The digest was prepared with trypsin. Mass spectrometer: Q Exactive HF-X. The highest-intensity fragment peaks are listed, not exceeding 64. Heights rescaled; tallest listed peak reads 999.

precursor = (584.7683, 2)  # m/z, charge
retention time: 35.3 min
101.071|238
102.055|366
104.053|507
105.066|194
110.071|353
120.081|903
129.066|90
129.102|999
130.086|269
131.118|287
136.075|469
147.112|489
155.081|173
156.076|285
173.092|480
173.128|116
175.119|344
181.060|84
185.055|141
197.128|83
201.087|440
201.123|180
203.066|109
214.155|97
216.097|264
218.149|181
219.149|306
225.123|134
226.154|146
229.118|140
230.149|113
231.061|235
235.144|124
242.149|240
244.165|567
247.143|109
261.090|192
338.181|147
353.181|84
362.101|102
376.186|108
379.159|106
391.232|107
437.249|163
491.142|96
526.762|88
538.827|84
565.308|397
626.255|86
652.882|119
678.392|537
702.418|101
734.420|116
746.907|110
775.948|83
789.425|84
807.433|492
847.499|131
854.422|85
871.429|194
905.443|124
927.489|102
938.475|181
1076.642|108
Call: DDMEIQVYR [99%]
PTMs: none
Chemical formula: C49H77N13O18S
Explained intensity: 31%
Fragment annotation:
y1: 175.119
y2: 338.181
y3: 437.249
y4: 565.308
y5: 678.392
y6: 807.433
y7: 938.475
b2: 231.061
b3: 362.101
b4: 491.142
y6-H2O: 789.425
a2: 203.066
imm(Q): 101.071
imm(E): 102.055
imm(M): 104.053
imm(Y): 136.075